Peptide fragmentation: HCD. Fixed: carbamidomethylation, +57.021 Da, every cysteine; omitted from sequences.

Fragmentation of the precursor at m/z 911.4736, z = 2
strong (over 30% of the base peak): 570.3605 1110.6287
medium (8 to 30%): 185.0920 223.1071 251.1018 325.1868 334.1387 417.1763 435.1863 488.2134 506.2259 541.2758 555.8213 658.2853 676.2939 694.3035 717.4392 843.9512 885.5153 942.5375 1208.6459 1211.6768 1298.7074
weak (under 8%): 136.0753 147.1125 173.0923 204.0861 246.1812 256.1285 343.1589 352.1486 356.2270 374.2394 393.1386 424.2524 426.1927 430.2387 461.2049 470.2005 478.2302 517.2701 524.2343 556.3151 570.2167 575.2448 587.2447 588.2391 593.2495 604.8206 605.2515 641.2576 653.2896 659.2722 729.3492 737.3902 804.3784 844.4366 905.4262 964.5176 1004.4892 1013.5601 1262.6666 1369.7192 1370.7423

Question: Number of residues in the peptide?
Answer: 18 residues in total.

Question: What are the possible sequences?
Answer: SYTTASTPAGPAFPVQVK [0.99]

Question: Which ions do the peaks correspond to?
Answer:
mz,ion
1110.63,y11
570.36,y5
506.23,b5-H2O
942.54,y9
1298.71,y13
223.11,a2
251.10,b2
1211.68,y12
885.52,y8
325.19,int PVQ
435.19,b4-H2O
334.14,b3-H2O
541.28,int PAGPAF
555.82,y11^2+
694.30,b7-H2O
374.24,y3
136.08,imm(Y)
524.23,b5
352.15,b3
147.11,y1
424.25,int PVQV
246.18,y2
173.09,int TA
593.25,b6-H2O
356.23,y3-H2O